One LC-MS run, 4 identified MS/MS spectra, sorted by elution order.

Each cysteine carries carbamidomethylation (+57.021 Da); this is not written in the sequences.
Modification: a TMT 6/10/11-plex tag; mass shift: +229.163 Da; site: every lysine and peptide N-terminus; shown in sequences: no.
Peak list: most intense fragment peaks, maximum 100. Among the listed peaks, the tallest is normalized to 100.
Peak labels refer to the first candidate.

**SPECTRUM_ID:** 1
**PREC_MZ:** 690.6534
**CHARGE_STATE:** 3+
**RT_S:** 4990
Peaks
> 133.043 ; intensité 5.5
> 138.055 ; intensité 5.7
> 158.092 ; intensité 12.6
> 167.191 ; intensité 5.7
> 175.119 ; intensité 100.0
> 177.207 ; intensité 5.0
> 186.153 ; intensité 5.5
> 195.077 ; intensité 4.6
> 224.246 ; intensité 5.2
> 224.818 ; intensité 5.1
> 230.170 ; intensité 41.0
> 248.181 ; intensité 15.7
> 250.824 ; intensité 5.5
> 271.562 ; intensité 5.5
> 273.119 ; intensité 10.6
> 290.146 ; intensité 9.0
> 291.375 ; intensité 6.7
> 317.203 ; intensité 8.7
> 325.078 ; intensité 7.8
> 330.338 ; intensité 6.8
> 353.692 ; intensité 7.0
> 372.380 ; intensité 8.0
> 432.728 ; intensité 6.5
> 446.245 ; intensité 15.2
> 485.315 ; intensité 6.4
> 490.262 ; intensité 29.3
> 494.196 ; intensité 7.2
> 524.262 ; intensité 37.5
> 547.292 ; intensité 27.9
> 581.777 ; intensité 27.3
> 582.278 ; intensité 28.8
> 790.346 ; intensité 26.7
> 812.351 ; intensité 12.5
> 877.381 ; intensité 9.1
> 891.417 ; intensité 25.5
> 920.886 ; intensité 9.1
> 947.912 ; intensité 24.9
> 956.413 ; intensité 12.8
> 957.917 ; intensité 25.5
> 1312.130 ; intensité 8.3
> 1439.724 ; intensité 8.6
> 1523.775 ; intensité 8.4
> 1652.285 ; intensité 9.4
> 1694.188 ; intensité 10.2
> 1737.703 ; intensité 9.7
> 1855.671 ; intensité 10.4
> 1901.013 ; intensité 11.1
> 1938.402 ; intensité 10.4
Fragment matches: 175.119 y1, 230.170 tag ion, 524.262 y9²⁺, 490.262 y4, 582.278 y10²⁺ iso1, 547.292 b3, 581.777 y10²⁺, 790.346 b12²⁺, 891.417 y8, 947.912 b15²⁺, 446.245 b2, 158.092 y1-NH3, 812.351 y14²⁺, 273.119 y2-NH3, 290.146 y2, 317.203 b1, 133.043 imm. C(cam)
Sequence: SETACEDRSNAESLDR at M+1 - confident

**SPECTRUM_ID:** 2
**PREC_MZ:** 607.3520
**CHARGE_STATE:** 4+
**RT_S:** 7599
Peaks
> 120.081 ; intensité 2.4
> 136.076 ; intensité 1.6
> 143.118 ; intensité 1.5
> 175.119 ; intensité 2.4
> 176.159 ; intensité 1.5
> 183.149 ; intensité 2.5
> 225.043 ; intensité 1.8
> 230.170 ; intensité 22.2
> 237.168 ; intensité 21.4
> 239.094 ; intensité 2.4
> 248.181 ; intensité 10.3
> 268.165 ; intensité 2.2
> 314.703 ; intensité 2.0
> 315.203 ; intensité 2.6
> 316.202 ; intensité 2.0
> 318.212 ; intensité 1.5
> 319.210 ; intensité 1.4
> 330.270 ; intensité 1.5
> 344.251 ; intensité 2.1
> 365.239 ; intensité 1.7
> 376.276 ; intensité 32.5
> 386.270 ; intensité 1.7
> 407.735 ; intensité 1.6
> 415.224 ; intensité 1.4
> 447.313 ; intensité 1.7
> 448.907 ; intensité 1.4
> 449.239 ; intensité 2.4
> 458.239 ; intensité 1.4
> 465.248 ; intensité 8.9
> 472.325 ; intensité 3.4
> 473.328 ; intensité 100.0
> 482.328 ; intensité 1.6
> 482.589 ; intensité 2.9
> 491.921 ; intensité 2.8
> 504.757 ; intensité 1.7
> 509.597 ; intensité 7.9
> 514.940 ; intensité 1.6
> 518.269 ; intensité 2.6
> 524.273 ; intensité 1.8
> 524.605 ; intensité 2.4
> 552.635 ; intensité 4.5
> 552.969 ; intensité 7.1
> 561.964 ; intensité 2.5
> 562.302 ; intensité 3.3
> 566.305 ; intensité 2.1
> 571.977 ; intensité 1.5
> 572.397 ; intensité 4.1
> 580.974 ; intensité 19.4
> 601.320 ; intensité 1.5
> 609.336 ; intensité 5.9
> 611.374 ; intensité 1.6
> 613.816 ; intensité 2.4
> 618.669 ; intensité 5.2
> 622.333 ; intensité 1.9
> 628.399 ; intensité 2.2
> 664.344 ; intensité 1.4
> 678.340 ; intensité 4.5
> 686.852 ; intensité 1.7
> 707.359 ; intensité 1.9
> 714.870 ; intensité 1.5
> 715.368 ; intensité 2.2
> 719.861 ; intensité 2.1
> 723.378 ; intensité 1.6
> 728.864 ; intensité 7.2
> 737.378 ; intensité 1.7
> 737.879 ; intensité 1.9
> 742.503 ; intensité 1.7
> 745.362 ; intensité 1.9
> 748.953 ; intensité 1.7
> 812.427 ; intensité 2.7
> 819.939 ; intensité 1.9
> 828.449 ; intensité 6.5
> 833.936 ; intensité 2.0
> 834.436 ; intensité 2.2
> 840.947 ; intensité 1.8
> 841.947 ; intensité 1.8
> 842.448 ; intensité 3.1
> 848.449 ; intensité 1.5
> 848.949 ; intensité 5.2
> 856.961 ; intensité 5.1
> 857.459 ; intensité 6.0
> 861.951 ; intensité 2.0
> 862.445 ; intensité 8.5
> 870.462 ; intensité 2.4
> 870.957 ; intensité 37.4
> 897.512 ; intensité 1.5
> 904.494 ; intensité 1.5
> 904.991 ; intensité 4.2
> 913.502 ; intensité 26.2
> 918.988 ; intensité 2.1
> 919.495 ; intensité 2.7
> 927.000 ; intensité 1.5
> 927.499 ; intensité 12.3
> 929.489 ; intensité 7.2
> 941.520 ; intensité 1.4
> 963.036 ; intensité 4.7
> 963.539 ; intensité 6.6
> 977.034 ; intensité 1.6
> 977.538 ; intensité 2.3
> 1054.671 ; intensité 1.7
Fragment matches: 473.328 y2, 870.957 b14²⁺, 376.276 y1, 230.170 tag ion, 237.168 y2²⁺, 580.974 b14³⁺, 927.499 b15²⁺, 465.248 b6²⁺, 862.445 b14-NH3²⁺, 929.489 b6, 728.864 b11-NH3²⁺, 618.669 b15³⁺, 678.340 b10-NH3²⁺, 572.397 y3, 562.302 b13³⁺ iso1, 842.448 b13²⁺, 491.921 b11³⁺, 919.495 b15-NH3²⁺ iso1, 315.203 b3²⁺ iso1, 561.964 b13³⁺, 613.816 b9-NH3²⁺, 524.605 b12³⁺ iso1, 977.538 b16²⁺ iso1, 628.399 b3, 834.436 b13-NH3²⁺ iso1, 268.165 int PIG, 918.988 b15-NH3²⁺, 833.936 b13-NH3²⁺, 861.951 b14-H2O²⁺, 314.703 b3²⁺, 737.879 b11²⁺ iso1, 622.333 b9²⁺, 524.273 b12³⁺, 748.953 y12²⁺, 737.378 b11²⁺, 686.852 b10²⁺, 742.503 y5, 386.270 b1, 977.034 b16²⁺, 482.328 b2-NH3, 407.735 b5²⁺, 611.374 b3-NH3, 458.239 b10³⁺, 415.224 b9³⁺
Sequence: RLEGEDSARETPIGLVPK at M+1 - confident

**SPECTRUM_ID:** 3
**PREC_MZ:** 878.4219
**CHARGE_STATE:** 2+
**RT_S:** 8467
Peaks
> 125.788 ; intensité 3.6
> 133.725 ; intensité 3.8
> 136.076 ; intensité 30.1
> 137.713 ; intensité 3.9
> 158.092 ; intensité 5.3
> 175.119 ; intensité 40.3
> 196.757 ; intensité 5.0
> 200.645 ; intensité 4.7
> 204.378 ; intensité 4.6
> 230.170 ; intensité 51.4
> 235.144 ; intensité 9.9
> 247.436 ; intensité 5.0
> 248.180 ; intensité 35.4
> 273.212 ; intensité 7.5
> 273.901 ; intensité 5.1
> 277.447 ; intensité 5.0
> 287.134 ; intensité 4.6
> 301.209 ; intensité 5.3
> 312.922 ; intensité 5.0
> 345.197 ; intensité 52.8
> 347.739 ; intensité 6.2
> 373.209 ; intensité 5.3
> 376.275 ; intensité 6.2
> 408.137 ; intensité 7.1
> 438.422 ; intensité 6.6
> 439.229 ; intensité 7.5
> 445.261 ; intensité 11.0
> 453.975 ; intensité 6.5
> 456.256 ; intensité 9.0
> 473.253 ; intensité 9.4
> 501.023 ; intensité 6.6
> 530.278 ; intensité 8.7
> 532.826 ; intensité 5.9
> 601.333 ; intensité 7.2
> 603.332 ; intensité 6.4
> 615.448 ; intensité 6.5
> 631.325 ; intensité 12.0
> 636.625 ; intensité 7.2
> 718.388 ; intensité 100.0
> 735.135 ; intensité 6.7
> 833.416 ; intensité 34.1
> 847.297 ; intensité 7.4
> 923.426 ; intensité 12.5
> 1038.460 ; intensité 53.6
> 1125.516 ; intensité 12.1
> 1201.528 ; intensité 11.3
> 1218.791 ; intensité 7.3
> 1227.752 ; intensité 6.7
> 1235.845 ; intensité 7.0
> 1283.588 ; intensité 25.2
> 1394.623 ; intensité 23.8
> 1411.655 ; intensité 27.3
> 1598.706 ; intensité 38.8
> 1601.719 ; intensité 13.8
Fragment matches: 718.388 y6, 1038.460 b7, 345.197 b1, 230.170 tag ion, 175.119 y1, 833.416 y7, 136.076 imm. Y, 1411.655 y12, 1283.588 y11, 923.426 b6, 1125.516 y9, 631.325 b4, 1201.528 b8, 445.261 a2, 473.253 b2, 456.256 y4, 530.278 b3, 439.229 y4-NH3, 408.137 int YED, 603.332 a4, 158.092 y1-NH3, 287.134 int QGT
Sequence: DQGTYEDYVE(-18.01)GLR - fairly confident

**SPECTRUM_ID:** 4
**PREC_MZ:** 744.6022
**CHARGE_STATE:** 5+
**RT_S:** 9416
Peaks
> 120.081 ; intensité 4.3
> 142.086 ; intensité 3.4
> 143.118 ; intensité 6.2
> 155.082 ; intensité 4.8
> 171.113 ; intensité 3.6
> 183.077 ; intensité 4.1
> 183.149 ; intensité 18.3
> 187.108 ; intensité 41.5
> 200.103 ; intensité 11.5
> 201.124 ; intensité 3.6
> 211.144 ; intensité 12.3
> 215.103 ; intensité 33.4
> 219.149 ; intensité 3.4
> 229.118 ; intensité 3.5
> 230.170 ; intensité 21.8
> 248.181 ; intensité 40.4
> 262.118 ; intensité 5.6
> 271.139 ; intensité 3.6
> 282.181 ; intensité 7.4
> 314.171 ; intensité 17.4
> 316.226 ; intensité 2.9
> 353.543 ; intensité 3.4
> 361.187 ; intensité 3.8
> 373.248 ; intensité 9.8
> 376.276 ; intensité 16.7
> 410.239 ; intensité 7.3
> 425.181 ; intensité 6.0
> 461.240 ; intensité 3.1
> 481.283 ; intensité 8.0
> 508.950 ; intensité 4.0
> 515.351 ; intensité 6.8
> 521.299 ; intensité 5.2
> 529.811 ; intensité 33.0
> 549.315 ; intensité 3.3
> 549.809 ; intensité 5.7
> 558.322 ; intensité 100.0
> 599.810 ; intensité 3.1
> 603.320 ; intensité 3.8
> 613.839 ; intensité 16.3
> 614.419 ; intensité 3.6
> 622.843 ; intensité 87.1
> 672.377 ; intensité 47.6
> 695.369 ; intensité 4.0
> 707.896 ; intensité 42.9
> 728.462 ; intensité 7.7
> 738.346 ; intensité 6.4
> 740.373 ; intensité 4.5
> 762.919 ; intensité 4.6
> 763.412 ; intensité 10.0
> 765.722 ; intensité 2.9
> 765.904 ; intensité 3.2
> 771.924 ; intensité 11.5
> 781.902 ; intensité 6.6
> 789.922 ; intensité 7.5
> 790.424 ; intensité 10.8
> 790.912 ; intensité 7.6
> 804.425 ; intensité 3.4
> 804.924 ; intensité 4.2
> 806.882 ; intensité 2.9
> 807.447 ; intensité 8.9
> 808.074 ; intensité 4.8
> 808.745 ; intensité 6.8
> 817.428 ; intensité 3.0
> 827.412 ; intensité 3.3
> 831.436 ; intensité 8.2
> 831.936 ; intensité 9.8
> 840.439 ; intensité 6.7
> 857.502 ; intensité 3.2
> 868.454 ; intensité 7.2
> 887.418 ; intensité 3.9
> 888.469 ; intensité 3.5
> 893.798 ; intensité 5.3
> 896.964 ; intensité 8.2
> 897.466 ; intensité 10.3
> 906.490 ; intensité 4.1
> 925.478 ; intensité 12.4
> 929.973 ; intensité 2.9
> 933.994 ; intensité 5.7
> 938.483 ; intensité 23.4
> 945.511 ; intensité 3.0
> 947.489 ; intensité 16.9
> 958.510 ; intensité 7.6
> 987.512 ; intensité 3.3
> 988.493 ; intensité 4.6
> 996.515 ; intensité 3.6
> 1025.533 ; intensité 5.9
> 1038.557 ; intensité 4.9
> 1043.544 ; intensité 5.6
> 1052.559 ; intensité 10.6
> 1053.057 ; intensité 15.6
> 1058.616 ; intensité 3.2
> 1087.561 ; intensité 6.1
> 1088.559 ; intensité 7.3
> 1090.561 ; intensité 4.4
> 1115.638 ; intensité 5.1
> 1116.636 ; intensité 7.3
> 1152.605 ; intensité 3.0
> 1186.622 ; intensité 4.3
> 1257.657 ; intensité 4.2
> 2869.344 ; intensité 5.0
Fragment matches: 558.322 y8²⁺, 622.843 y9²⁺, 672.377 y10²⁺, 707.896 y11²⁺, 529.811 y7²⁺, 938.483 b15-H2O²⁺, 230.170 tag ion, 183.149 int PL-CO, 947.489 b15²⁺, 376.276 y1, 613.839 y9-H2O²⁺, 1053.057 b17²⁺ iso1, 211.144 int PL, 771.924 y12²⁺, 200.103 int AQ, 1052.559 b17²⁺, 897.466 b14²⁺ iso1, 763.412 y12-NH3²⁺, 373.248 y4²⁺, 807.447 y13²⁺, 896.964 b14²⁺, 481.283 y6²⁺, 728.462 y4-NH3, 282.181 int PLA, 1116.636 y8 iso1, 410.239 int PLAQ, 868.454 b13²⁺, 515.351 y2-NH3, 143.118 int AV-CO, 425.181 int FNY, 549.809 y8-NH3²⁺, 1043.544 b17-H2O²⁺, 262.118 int FN, 521.299 y7-NH3²⁺, 1115.638 y8, 155.082 int GP, 762.919 y12-H2O²⁺, 120.081 imm. F, 804.924 b12²⁺ iso1, 695.369 b10²⁺, 361.187 int VFN, 171.113 int AV, 201.124 int VE-CO, 614.419 y3-NH3, 271.139 int AQA, 229.118 int VE, 804.425 b12²⁺, 353.543 y7³⁺, 549.315 y8-H2O²⁺, 1058.616 y7, 857.502 y5-NH3, 316.226 y3²⁺
Sequence: DVVFNYLHATAFQGTPLAQAVEGPSENVRK at M+2 - confident

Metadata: The biological material was derived from Homo sapiens. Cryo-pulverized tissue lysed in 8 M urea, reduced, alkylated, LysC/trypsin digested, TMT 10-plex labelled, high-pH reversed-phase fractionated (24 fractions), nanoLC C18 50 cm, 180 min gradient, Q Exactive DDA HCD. The sample: material: lung tissue; clinical group: never-smoker lung adenocarcinoma without EGFR or ALK alteration; extract: tryptic peptides, high-pH reversed-phase fraction, global proteome; fraction: 16. The peptides come from proteins digested with trypsin. Instrument = Q Exactive; fragmentation = HCD.